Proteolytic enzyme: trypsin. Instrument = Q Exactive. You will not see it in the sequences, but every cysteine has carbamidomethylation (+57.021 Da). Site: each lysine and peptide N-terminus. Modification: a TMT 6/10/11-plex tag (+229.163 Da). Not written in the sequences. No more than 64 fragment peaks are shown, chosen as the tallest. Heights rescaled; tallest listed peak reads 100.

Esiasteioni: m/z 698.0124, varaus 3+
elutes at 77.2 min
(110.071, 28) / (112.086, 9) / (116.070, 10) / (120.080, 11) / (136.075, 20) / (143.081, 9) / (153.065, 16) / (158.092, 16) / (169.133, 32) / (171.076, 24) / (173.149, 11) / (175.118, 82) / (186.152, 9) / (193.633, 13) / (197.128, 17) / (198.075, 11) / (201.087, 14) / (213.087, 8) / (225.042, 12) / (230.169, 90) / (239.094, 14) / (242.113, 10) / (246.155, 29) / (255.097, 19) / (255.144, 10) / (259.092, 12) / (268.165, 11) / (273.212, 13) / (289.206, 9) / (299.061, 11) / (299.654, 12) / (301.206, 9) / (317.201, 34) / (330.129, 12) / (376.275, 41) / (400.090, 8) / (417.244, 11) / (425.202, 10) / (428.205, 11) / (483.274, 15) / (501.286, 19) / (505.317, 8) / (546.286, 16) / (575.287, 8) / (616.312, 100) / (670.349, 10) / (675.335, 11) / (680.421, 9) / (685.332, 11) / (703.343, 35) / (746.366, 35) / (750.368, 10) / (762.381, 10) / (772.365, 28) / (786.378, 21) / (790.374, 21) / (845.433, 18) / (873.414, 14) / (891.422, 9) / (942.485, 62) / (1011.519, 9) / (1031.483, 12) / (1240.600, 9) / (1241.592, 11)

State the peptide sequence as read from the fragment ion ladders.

The uncharged mass of the precursor at m/z 698.0124 (3+) is 2091.015 Da.

y ions, from the C-terminus, starting at water plus a proton (19.018):
y1 175.118: +156.100 = R
y3 417.244: +242.126 = possibly E + L/I
y4 546.286: +129.042 = perhaps E
y5 675.335: +129.049 = E
y6 746.366: +71.031 = A
y7 845.433: +99.067 = V
y8 942.485: +97.052 = P
Intact peptide (MH+) less the final y ion: 1149.54 = a gap (residues unknown)

The b ladder begins at 1.007 (a proton) and is read from the N-terminus:
b1 317.201: +316.194 = S with the terminal +229.16
b3 501.286: +184.085 = possibly P + S
b4 616.312: +115.026 = D
b5 703.343: +87.031 = S
b6 790.374: +87.031 = S
b7 891.422: +101.048 = T

From b 891.422, y 942.485 and the neutral mass: 259.12 = a gap (residues unknown)

Putting the steps together: S(184.085 Da)DSST(259.12 Da)PVAE(129.042 Da)(242.126 Da)R. This is not a full sequence.

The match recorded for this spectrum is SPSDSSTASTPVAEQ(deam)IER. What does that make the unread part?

184.085 = PS (calculated 184.085)
259.12 = AST (calculated 259.117)
129.042 = Q(deam) (calculated 129.043)
242.126 = IE (calculated 242.127)
Whole peptide: calculated 2091.017 Da, measured 2091.015.

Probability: 0.99
Peak labels: {"b4": 616.312, "whole tag": 230.169, "y1": 175.118, "y8": 942.485, "b5": 703.343, "y6": 746.366, "b1": 317.201, "int PV-CO": 169.133, "b6-H2O": 772.365, "b6": 790.374, "b3": 501.286, "y7": 845.433, "int PV": 197.128, "y1-NH3": 158.092, "y4": 546.286, "b3-H2O": 483.274, "int AE": 201.087, "b7-H2O": 873.414, "b9-H2O": 1031.483, "int EQ(deam)": 259.092, "int AEQ(deam)": 330.129, "b5-H2O": 685.332, "y3": 417.244, "y5": 675.335, "int PVA": 268.165, "a6": 762.381, "imm. R-NH3": 112.086, "b7": 891.422, "a1": 289.206}